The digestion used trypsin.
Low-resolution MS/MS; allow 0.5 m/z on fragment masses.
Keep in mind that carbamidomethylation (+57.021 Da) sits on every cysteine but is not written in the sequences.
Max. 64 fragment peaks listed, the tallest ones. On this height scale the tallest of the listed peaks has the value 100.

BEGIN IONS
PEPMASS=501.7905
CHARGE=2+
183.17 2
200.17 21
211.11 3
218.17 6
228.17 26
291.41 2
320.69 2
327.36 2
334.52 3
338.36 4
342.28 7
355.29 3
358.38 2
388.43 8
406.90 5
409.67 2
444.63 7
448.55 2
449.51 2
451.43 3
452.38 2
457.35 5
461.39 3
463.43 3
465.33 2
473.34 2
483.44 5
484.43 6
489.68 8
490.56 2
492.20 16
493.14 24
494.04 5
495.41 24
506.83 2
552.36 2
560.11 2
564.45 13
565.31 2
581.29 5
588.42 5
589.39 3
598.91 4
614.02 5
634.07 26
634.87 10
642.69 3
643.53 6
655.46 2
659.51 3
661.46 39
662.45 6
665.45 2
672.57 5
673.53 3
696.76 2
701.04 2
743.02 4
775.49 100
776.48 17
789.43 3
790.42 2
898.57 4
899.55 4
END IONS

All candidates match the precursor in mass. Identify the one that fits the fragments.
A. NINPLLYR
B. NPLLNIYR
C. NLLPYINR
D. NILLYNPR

A

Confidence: 99%
Marked peaks:
200.17: a2
211.11: b2-NH3
228.17: b2
338.36: y2
342.28: b3
451.43: y3
493.14: p-H2O²⁺
552.36: b5
564.45: y4
565.31: y4 13C
661.46: y5
662.45: y5 13C
665.45: b6
775.49: y6
776.48: y6 13C